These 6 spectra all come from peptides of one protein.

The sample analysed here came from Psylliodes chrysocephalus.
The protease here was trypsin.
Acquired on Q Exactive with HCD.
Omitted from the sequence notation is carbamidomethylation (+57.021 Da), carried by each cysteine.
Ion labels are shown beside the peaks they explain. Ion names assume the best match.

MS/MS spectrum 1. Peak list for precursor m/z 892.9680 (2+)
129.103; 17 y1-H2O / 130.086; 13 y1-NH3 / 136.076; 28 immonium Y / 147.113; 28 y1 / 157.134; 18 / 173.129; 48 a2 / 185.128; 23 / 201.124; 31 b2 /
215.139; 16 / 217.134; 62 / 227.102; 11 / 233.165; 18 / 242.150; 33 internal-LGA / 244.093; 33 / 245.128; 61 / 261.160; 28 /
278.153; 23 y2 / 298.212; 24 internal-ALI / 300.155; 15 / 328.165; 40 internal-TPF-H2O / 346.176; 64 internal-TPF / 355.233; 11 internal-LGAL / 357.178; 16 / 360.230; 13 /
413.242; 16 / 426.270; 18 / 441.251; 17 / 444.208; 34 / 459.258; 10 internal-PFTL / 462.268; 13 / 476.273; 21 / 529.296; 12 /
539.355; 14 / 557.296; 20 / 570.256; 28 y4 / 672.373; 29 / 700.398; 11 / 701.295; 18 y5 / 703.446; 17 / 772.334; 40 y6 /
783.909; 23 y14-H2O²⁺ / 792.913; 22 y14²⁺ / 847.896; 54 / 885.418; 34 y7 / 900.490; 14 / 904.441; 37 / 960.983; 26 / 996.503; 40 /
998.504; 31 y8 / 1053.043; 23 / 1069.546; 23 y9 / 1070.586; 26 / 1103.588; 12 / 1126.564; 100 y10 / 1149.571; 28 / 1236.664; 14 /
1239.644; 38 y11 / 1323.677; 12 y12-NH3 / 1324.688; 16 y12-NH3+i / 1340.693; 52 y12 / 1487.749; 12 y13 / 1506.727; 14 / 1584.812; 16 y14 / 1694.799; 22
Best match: VTPFTLGALIAMYEMK
ID confidence: 0.99

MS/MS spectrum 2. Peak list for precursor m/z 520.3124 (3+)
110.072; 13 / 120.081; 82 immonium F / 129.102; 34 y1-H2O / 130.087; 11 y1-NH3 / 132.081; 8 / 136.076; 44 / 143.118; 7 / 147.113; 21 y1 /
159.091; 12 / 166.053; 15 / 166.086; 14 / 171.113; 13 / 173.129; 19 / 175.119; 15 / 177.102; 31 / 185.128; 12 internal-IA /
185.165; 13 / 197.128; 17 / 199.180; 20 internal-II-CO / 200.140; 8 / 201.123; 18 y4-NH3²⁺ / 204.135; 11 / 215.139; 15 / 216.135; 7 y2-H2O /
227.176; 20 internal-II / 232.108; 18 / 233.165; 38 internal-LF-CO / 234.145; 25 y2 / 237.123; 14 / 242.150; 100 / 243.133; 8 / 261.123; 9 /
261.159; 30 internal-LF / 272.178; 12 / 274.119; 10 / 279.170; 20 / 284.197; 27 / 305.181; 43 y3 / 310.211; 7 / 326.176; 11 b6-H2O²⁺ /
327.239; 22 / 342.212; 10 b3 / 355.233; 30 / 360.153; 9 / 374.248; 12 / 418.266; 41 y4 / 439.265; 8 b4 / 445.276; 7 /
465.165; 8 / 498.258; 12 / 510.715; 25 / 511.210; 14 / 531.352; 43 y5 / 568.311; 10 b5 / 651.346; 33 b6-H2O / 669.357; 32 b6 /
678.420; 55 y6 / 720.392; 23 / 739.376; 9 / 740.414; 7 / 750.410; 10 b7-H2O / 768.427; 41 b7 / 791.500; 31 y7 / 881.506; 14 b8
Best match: KVNPETVLFIIASK
ID confidence: 0.99

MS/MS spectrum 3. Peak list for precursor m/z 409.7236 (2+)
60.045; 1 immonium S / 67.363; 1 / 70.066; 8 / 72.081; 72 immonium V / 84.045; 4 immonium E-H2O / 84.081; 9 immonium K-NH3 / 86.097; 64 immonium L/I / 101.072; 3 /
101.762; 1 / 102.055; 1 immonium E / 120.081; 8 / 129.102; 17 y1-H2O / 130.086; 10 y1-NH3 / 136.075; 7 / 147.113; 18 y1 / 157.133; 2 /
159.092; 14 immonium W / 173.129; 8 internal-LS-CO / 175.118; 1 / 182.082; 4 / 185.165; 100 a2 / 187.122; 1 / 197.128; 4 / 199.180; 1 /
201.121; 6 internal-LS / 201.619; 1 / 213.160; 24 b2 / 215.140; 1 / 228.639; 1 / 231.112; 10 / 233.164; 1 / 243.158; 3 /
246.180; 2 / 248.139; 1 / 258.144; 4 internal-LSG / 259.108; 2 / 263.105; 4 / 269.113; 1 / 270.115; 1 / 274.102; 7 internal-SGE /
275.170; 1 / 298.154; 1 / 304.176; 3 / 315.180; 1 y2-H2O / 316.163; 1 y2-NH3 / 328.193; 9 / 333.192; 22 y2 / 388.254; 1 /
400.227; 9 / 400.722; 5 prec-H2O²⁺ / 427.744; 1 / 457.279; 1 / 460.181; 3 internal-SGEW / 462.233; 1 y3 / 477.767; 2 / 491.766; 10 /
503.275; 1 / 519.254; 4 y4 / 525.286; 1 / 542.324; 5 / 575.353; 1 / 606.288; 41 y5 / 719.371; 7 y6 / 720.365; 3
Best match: VLSGEWK
ID confidence: 0.99

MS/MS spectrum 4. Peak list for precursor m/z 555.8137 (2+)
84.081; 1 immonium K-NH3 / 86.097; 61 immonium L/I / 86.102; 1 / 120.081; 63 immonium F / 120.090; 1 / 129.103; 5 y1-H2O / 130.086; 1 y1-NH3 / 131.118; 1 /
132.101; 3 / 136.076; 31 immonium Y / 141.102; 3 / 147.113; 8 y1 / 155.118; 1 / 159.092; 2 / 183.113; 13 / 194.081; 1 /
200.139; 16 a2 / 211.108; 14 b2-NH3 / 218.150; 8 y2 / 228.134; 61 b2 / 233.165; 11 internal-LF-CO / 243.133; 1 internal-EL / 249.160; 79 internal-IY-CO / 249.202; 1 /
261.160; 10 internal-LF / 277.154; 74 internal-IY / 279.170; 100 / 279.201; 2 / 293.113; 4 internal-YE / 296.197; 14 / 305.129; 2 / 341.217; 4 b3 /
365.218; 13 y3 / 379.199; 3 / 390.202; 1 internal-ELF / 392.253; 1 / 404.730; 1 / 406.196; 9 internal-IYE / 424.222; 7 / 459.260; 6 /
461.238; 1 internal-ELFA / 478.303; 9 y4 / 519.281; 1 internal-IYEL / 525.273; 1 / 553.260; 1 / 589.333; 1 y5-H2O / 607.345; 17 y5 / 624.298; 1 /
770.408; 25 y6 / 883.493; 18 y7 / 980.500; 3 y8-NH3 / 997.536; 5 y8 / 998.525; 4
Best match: LNIYELFAK
ID confidence: 0.99

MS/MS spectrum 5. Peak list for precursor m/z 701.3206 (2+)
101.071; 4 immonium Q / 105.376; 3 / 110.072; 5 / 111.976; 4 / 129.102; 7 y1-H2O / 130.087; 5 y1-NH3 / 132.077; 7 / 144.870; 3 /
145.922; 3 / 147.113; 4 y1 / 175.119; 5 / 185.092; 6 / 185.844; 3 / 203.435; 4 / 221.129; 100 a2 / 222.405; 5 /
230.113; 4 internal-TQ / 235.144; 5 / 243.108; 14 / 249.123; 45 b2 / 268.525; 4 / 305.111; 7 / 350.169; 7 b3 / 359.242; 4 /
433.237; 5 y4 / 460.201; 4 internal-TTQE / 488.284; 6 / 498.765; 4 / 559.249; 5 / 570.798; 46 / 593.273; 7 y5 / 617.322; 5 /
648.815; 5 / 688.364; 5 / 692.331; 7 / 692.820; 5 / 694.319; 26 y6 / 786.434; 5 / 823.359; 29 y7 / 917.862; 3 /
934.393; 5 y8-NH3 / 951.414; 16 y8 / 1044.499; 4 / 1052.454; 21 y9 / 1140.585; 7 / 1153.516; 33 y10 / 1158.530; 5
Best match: TFTTQETCTNAK
ID confidence: 0.99

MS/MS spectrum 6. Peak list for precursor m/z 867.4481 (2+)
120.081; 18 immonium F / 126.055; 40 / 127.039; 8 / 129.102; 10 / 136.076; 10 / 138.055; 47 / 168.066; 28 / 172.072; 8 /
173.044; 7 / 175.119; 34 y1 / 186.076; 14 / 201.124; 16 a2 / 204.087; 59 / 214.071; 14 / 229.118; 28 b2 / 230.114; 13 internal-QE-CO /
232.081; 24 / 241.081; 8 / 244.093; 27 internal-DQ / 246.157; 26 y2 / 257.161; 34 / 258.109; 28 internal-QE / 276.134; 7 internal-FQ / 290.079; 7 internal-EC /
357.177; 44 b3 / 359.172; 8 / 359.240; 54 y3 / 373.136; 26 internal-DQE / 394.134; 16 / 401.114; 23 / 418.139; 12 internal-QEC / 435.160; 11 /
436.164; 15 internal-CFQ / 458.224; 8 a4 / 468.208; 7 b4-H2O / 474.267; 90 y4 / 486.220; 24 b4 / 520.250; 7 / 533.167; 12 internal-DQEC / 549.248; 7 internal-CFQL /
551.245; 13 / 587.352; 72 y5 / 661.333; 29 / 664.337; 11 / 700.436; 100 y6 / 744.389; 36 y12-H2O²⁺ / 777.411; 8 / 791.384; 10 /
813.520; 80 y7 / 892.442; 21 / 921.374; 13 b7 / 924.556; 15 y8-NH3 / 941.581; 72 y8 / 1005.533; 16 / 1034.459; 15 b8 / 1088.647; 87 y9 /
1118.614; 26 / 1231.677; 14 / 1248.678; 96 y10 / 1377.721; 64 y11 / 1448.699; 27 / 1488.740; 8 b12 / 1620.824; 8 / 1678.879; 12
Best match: IDQECFQLLIDLAR
ID confidence: 0.99

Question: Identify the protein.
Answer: Glucose-6-phosphate isomerase (PSYICH_LOCUS11552, A0A9P0D3Q4).

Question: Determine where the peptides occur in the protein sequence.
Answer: LNIYELFAK (27-35), IDQECFQLLIDLAR (64-77), VLSGEWK (140-146), KVNPETVLFIIASK (201-214), TFTTQETCTNAK (215-226), VTPFTLGALIAMYEMK (436-451).

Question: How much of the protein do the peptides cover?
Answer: covered=72; length=584 residues; coverage=12%